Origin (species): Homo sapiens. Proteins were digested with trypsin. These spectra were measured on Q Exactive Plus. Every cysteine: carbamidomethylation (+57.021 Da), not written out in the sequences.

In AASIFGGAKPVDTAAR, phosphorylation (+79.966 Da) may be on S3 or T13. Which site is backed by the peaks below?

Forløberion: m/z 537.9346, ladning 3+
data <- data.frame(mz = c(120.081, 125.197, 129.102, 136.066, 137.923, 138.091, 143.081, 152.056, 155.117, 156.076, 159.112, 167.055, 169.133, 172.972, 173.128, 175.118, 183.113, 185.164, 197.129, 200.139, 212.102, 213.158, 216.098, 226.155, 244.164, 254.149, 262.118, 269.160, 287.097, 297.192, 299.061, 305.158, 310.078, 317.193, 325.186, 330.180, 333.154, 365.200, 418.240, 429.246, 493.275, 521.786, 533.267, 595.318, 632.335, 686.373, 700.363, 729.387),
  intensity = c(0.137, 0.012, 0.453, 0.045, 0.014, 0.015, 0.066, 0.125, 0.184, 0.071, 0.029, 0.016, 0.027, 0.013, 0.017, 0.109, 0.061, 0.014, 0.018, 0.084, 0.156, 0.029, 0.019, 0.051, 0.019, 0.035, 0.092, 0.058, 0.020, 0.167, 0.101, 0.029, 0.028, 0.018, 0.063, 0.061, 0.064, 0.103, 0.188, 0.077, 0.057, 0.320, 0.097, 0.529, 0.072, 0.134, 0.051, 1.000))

Checked against y11^2 at 521.786, y12^2 at 595.318 and y7 at 729.387: S3 fits, no fit for T13. The modification is placed on S3, which gives AAS[Phospho]IFGGAKPVDTAAR.

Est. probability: 99%
Interpreted peaks: y7 = 729.387, y12^2 = 595.318, y11^2 = 521.786, y4 = 418.240, int AKP = 297.192, b3-98 = 212.102, F immonium = 120.081, y14-98^2 = 686.373, y1 = 175.118, y7^2 = 365.200, y5 = 533.267, int FGG = 262.118, int AK = 200.139, y8^2 = 429.246, y6 = 632.335, b2 = 143.081, int FGGA = 333.154, b4-98 = 325.186, y10^2 = 493.275, int KP = 226.155, b3 = 310.078, int PV-28 = 169.133, int PV = 197.129, y3 = 317.193